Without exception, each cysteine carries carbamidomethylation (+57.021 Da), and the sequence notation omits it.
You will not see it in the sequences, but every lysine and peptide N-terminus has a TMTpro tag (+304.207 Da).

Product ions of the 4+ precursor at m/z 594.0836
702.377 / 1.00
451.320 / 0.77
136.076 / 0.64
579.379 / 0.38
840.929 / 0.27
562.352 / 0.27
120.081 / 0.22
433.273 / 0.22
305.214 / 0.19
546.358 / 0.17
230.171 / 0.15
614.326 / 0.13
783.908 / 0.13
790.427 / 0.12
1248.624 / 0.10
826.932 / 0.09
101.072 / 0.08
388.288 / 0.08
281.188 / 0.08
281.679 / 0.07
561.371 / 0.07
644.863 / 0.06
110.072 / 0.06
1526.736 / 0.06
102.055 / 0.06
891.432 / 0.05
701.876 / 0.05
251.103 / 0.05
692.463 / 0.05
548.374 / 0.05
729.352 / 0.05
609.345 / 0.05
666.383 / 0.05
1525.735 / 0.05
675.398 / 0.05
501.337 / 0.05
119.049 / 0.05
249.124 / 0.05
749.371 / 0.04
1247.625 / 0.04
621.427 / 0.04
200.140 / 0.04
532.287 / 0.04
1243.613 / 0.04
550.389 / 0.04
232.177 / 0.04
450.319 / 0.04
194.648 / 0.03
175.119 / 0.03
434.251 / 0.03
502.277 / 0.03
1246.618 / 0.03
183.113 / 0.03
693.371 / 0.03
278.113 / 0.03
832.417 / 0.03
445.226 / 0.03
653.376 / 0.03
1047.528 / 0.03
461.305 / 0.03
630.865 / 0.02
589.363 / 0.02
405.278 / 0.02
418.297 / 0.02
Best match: QLEDGRTLADYNIQK with an M+1 precursor (confidence 90%)
Modified residues: only the fixed ones | Elemental formula: C91[13C]14H172N24[15N]4O33 | Calculated mass: 2371.2993 Da | Matched intensity: 69%
Fragment assignments: 702.377 -> b10++, 451.320 -> y1, 136.076 -> imm. Y, 579.379 -> y2, 840.929 -> b12++, 562.352 -> y2-NH3, 433.273 -> b1, 305.214 -> tag ion, 546.358 -> b2, 783.908 -> b11++, 790.427 -> b4, 101.072 -> imm. Q, 281.679 -> y2-NH3++, 561.371 -> y2-H2O, 644.863 -> b9++, 102.055 -> imm. E, 692.463 -> y3, 609.345 -> b8++, 675.398 -> b3, 502.277 -> b6++, 693.371 -> b10-H2O++, 278.113 -> int YN, 832.417 -> b12-NH3++, 405.278 -> a1

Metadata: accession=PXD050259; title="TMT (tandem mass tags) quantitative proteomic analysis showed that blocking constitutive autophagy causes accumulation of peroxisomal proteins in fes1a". The analysed material came from Arabidopsis thaliana. The sample: material: seedlings; medium: MS solid medium. Proteins were subjected to digestion with trypsin. Acquisition details: instrument Q Exactive HF, fragmentation HCD.